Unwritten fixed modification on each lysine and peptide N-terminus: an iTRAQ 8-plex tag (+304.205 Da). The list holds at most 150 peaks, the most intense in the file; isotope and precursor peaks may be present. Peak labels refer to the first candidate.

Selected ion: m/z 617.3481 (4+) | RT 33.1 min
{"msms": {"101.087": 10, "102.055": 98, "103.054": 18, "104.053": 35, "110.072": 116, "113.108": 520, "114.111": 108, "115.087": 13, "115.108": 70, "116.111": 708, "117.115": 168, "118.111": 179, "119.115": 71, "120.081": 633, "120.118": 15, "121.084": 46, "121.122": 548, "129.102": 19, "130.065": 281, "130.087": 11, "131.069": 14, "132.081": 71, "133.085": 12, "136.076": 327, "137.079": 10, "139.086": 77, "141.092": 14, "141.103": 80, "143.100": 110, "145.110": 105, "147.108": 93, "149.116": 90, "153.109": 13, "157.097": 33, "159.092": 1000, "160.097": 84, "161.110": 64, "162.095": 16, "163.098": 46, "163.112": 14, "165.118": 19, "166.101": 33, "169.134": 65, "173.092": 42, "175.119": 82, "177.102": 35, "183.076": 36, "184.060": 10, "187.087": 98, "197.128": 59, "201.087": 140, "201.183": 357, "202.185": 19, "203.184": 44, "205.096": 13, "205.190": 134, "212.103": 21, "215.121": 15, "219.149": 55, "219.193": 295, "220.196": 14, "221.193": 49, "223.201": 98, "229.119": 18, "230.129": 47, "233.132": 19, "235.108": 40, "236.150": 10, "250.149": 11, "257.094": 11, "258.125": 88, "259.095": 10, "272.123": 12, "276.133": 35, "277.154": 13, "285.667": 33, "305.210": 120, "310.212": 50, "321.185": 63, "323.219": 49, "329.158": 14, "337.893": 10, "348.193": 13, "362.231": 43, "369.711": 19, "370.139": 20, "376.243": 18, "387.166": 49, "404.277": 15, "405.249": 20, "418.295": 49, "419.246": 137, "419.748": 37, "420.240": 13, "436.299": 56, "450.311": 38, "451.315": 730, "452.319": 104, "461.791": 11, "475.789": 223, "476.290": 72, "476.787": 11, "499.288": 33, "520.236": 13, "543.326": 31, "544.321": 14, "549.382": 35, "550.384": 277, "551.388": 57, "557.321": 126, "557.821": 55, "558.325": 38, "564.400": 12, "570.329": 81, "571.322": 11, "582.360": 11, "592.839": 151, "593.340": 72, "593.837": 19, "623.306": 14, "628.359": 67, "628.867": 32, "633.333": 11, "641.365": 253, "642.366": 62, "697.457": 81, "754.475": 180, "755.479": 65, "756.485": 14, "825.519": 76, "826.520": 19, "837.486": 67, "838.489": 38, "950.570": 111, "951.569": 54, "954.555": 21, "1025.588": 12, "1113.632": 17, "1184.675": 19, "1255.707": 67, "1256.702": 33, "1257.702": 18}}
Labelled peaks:
159.092: imm(W)
451.315: y1
116.111: reporter
121.122: reporter
113.108: reporter
136.076: imm(Y)
550.384: y2
641.365: b4
475.789: b7^2
754.475: y4
118.111: reporter
117.115: reporter
592.839: b9^2
201.087: AE internal
419.246: b6^2
557.321: b8^2
305.210: tag ion
110.072: imm(H)
950.570: b7
114.111: reporter
452.319: y1+i
102.055: imm(E)
258.125: AW internal
160.097: imm(W)+i
570.329: b3
697.457: y3
825.519: y5
593.340: b9^2+i
476.290: b7^2+i
119.115: reporter
115.108: reporter
628.359: b10^2
1255.707: b10
837.486: b6
755.479: y4+i
169.134: PV-28 internal
321.185: b4^2
642.366: b4+i
197.128: PV internal
551.388: y2+i
557.821: b8^2+i
951.569: b7+i
310.212: PVL internal
387.166: WAE internal
230.129: AW-28 internal
362.231: b1
173.092: AE-28 internal
235.108: YA internal
558.325: b8^2+2i
838.489: b6+i
419.748: b6^2+i
183.076: AE-18 internal
177.102: GF-28 internal
276.133: AGF internal
285.667: b3^2
1256.702: b10+i
499.288: b2
954.555: y6
593.837: b9^2+2i
369.711: b5^2
1184.675: b9
826.520: y5+i
1257.702: b10+2i
1113.632: b8
120.118: reporter
329.158: AAW internal
756.485: y4+2i
348.193: LYA internal
205.096: GF internal
277.154: LY internal
272.123: AEA internal
1025.588: y7
250.149: b2^2
476.787: b7^2+2i
137.079: imm(Y)+i
Peptide: GHAAPVLYAAWAEAGFVK
Assignment confidence: confident, 99%
Precursor mass error: -1.9 ppm
From protein: Transketolase (A0A3Q1FBG6)
Protein positions: 76-93
Measured neutral mass: 2465.363 Da
Stretches of unproven order: none

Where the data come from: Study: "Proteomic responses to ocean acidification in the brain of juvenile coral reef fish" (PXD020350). Species of origin: Acanthochromis polyacanthus. Recorded for this sample: material: whole brain; time: juvenile, 5 weeks old; extract: protein, tryptic peptides, SCX fractionated; mixed channels: control and elevated CO2 (short-term, long-term, inter-generational) for sensitive and tolerant parental phenotypes. The digesting enzyme was trypsin. Instrument: Q Exactive HF.